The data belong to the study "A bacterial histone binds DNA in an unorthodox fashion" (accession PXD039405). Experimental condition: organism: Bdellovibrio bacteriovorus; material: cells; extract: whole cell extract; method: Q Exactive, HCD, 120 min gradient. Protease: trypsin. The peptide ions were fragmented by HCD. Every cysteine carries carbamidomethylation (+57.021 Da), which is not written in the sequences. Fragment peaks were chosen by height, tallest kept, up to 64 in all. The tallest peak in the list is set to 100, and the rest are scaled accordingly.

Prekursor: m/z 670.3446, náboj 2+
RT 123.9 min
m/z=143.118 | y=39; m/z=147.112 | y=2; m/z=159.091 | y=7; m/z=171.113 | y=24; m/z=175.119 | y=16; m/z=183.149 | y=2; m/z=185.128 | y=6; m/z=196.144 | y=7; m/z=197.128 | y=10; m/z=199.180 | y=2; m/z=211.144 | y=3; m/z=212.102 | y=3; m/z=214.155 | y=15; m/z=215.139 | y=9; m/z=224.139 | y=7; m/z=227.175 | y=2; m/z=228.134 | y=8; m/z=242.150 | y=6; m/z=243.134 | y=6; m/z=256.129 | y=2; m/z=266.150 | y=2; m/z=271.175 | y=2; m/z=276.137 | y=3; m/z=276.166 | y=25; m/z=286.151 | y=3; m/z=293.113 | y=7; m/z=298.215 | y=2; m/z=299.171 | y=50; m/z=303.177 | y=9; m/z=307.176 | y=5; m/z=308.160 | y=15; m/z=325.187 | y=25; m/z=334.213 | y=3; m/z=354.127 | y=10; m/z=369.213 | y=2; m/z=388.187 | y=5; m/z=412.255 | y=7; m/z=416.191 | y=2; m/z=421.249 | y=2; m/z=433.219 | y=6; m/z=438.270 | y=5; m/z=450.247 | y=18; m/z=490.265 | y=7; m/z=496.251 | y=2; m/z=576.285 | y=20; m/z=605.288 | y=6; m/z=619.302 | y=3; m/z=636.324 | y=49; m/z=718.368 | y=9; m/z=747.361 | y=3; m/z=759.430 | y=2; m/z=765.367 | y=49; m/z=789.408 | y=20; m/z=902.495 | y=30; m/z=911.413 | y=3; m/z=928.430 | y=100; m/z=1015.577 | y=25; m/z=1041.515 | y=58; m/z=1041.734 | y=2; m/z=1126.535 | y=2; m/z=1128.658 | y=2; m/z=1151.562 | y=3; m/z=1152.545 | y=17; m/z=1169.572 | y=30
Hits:
  AVQLYEWFQR: 0.99
Mods: none
Chemical formula: C64H90N16O16
Theoretical neutral mass: 1338.6721 Da
Mass error: +1.9 ppm
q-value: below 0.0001
Neutral mass: 1338.675 Da
Order not shown by the fragments: A1-V2
Fragment matches:
m/z=143.118 | y=39 | ion=a2; m/z=147.112 | y=2 | ion=?; m/z=159.091 | y=7 | ion=immonium W; m/z=171.113 | y=24 | ion=b2; m/z=175.119 | y=16 | ion=y1; m/z=183.149 | y=2 | ion=?; m/z=185.128 | y=6 | ion=?; m/z=196.144 | y=7 | ion=?; m/z=197.128 | y=10 | ion=?; m/z=199.180 | y=2 | ion=?; m/z=211.144 | y=3 | ion=?; m/z=212.102 | y=3 | ion=?; m/z=214.155 | y=15 | ion=int(QL-CO); m/z=215.139 | y=9 | ion=?; m/z=224.139 | y=7 | ion=?; m/z=227.175 | y=2 | ion=?; m/z=228.134 | y=8 | ion=int(VQ); m/z=242.150 | y=6 | ion=int(QL); m/z=243.134 | y=6 | ion=?; m/z=256.129 | y=2 | ion=?; m/z=266.150 | y=2 | ion=?; m/z=271.175 | y=2 | ion=a3; m/z=276.137 | y=3 | ion=int(FQ); m/z=276.166 | y=25 | ion=?; m/z=286.151 | y=3 | ion=y2-NH3; m/z=293.113 | y=7 | ion=int(YE); m/z=298.215 | y=2 | ion=?; m/z=299.171 | y=50 | ion=b3; m/z=303.177 | y=9 | ion=y2; m/z=307.176 | y=5 | ion=?; m/z=308.160 | y=15 | ion=?; m/z=325.187 | y=25 | ion=?; m/z=334.213 | y=3 | ion=?; m/z=354.127 | y=10 | ion=?; m/z=369.213 | y=2 | ion=?; m/z=388.187 | y=5 | ion=?; m/z=412.255 | y=7 | ion=b4; m/z=416.191 | y=2 | ion=?; m/z=421.249 | y=2 | ion=?; m/z=433.219 | y=6 | ion=y3-NH3; m/z=438.270 | y=5 | ion=?; m/z=450.247 | y=18 | ion=y3; m/z=490.265 | y=7 | ion=?; m/z=496.251 | y=2 | ion=?; m/z=576.285 | y=20 | ion=y8-H2O^2; m/z=605.288 | y=6 | ion=?; m/z=619.302 | y=3 | ion=y4-NH3; m/z=636.324 | y=49 | ion=y4; m/z=718.368 | y=9 | ion=?; m/z=747.361 | y=3 | ion=y5-H2O; m/z=759.430 | y=2 | ion=?; m/z=765.367 | y=49 | ion=y5; m/z=789.408 | y=20 | ion=?; m/z=902.495 | y=30 | ion=?; m/z=911.413 | y=3 | ion=?; m/z=928.430 | y=100 | ion=y6; m/z=1015.577 | y=25 | ion=?; m/z=1041.515 | y=58 | ion=y7; m/z=1041.734 | y=2 | ion=?; m/z=1126.535 | y=2 | ion=?; m/z=1128.658 | y=2 | ion=?; m/z=1151.562 | y=3 | ion=y8-H2O; m/z=1152.545 | y=17 | ion=y8-NH3; m/z=1169.572 | y=30 | ion=y8
Probable second peptide in the scan: NPIILALDVDTR (2+, m/z 670.38): b2 212.102, y2 276.166, b3 325.187, b4 438.270, y4 490.265, y5 605.288, y6 718.368, y7 789.408, y8 902.495, y9 1015.577, y10 1128.658